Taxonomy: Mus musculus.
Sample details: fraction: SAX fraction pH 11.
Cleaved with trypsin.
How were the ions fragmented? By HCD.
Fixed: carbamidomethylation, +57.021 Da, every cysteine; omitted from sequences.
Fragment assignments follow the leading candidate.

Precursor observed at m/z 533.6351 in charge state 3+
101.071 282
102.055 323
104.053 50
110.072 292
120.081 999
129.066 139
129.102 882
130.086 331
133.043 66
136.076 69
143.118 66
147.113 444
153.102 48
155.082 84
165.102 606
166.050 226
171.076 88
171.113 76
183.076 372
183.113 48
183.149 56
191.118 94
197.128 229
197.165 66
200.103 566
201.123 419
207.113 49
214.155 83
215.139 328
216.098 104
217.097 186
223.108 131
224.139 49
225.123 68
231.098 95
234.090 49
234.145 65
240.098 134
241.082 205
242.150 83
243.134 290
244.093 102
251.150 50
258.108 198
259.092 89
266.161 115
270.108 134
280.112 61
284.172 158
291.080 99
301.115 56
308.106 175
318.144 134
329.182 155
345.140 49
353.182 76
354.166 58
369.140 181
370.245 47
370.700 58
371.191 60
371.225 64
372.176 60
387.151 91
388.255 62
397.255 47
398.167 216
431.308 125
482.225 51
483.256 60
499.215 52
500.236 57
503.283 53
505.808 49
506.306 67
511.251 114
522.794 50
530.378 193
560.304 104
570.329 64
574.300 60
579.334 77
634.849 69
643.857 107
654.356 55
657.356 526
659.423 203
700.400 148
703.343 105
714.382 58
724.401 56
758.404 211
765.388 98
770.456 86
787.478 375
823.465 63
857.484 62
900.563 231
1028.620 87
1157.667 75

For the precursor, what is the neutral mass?
1597.883 Da = 3 × (m/z − 1.00728).

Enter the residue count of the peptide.
13 residues.

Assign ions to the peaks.
ion	m/z
imm Q	101.071
imm E	102.055
y1-H2O	129.102
y1-NH3	130.086
y1	147.113
b2-NH3	183.076
b2	200.103
int QLE-H2O	353.182
int LEE-H2O	354.166
int EEQ-H2O	369.140
int QLE	371.191
int LEE	372.176
int EEQ	387.151
y3	431.308
int QLEE	500.236
y8-H2O²⁺	505.808
y8-NH3²⁺	506.306
y4	530.378
y9-H2O²⁺	570.329
y9²⁺	579.334
y10-H2O²⁺	634.849
y10²⁺	643.857
y5	659.423
y11²⁺	700.400
y6-NH3	770.456
y6	787.478
y7	900.563
y8	1028.620
y9	1157.667

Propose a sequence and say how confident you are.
{"AQLEEQLQEVRKK": "99%"}